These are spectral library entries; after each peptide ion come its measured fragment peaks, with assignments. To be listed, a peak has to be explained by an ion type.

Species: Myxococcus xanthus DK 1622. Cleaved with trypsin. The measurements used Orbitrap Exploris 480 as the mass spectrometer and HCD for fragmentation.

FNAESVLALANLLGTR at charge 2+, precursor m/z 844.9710
262.119 = 0.545 = b2+
315.131 = 0.074 = NAE internal
333.154 = 0.204 = b3+
333.189 = 0.218 = y3+
434.206 = 0.046 = a4+
445.169 = 0.049 = b4-NH3+
446.272 = 0.151 = y4+
462.200 = 0.070 = b4+
531.215 = 0.079 = b5-H2O+
549.231 = 0.078 = b5+
559.360 = 0.065 = y5+
620.301 = 0.054 = a6+
630.288 = 0.104 = b6-H2O+
631.277 = 0.074 = b6-NH3+
648.299 = 0.121 = b6+
673.397 = 0.281 = y6+
743.372 = 0.054 = b7-H2O+
744.441 = 0.515 = y7+
857.523 = 0.618 = y8+
928.557 = 0.928 = y9+
998.518 = 0.063 = b10-H2O+
1041.641 = 1.000 = y10+
1140.717 = 0.253 = y11+
1227.741 = 0.398 = y12+
1356.787 = 0.231 = y13+
1427.816 = 0.126 = y14+
1428.819 = 0.130 = y14+ isotope
ID confidence: very high, 99%

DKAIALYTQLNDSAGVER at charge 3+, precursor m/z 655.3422
265.117 = 0.048 = YT internal
297.156 = 0.068 = b3-H2O+
304.162 = 0.092 = y2+
315.166 = 0.082 = b3+
375.164 = 0.047 = YTQ-H2O internal
393.175 = 0.065 = YTQ internal
400.253 = 0.048 = a4+
403.226 = 0.042 = y3+
428.251 = 0.203 = b4+
429.740 = 0.134 = b8-H2O++
438.748 = 0.060 = b8++
460.252 = 0.364 = y4+
499.289 = 0.167 = b5+
531.288 = 0.304 = y5+
535.760 = 0.077 = y10-H2O++
584.374 = 0.066 = a6+
612.373 = 0.376 = b6+
618.321 = 0.491 = y6+
733.347 = 0.441 = y7+
775.439 = 0.260 = b7+
822.410 = 0.268 = b16-NH3++
829.375 = 0.046 = y8-H2O+
830.365 = 0.135 = y8-NH3+
847.390 = 1.000 = y8+
858.465 = 0.049 = b8-H2O+
876.482 = 0.096 = b8+
943.451 = 0.105 = y9-NH3+
960.476 = 0.478 = y9+
986.532 = 0.079 = b9-H2O+
1004.543 = 0.282 = b9+
1088.533 = 0.109 = y10+
1189.575 = 0.076 = y11+
ID confidence: very high, 99%

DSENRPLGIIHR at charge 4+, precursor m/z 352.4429
251.151 = 0.051 = IH internal
269.173 = 0.135 = y7+++
269.680 = 0.080 = y4++
271.151 = 0.073 = NR internal
294.170 = 0.062 = y2-H2O+
295.154 = 0.073 = y2-NH3+
298.188 = 0.187 = y5++
312.178 = 0.870 = y2+
321.207 = 0.047 = y8+++
354.730 = 0.048 = y6++
359.223 = 0.219 = y9+++
382.183 = 0.233 = ENR-H2O internal
400.196 = 0.061 = ENR internal
403.257 = 0.123 = y7++
425.263 = 1.000 = y3+
481.303 = 0.099 = y8++
538.326 = 0.630 = y9++
594.341 = 0.069 = y10-NH3++
595.368 = 0.479 = y5+
602.848 = 0.097 = y10++
708.451 = 0.094 = y6+
805.510 = 0.047 = y7+
869.413 = 0.056 = b8+
ID confidence: very high, 99%